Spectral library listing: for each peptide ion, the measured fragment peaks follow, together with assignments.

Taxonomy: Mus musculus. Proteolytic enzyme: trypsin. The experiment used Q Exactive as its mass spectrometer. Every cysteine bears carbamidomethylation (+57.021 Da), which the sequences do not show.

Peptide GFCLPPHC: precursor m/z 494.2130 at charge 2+
120.081; 495 <Imm-F>,
126.055; 22,
129.102; 37,
133.043; 420 <Imm-C(cam)>,
133.796; 18,
136.076; 19,
138.067; 28,
147.114; 32,
155.117; 24,
159.091; 33,
170.060; 33,
175.118; 27,
177.102; 453 <a2>,
179.048; 108 <y1>,
183.111; 32,
201.123; 31,
205.097; 106 <b2>,
209.103; 110,
218.150; 26,
221.128; 566,
229.100; 32,
233.167; 21,
235.119; 163 <int(PH)>,
246.127; 280,
249.121; 124,
250.171; 18,
274.118; 270,
298.097; 99 <y2-H2O>,
316.107; 484 <y2>,
332.171; 43 <int(PPH)>,
337.162; 43,
365.126; 165 <b3>,
371.178; 25,
413.157; 229 <y3>,
427.229; 50,
510.212; 999 <y4>
P(correct): 99%

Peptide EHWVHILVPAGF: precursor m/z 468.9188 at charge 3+
120.081; 999 <Imm-F>,
129.101; 85,
133.086; 21,
136.075; 144,
141.102; 108 <int(PA-CO)>,
143.118; 180,
147.112; 65,
159.091; 59 <Imm-W>,
166.086; 499 <y1>,
169.097; 151 <int(PA)>,
171.113; 24,
173.092; 19,
175.119; 44,
177.102; 143,
182.081; 56,
187.144; 73,
189.073; 79,
198.087; 83,
199.181; 26,
201.123; 20,
216.097; 28,
219.149; 60,
223.107; 177 <y2>,
226.118; 146 <int(PAG)>,
233.164; 95,
236.111; 88,
241.130; 77,
251.149; 22 <int(HI)>,
253.118; 19,
261.158; 18,
267.108; 62 <b2>,
269.124; 108,
336.154; 100 <b5-H2O^2>,
345.160; 101 <b5^2>,
374.175; 80,
392.698; 81 <b6-H2O^2>,
401.703; 248 <b6^2>,
411.180; 81,
444.250; 74,
449.239; 58 <b7-H2O^2>,
453.188; 92 <b3>,
458.243; 82 <b7^2>,
506.335; 59,
552.258; 66 <b4>,
671.304; 135 <b5-H2O>,
689.313; 248 <b5>,
766.417; 117,
802.394; 126 <b6>
P(correct): 99%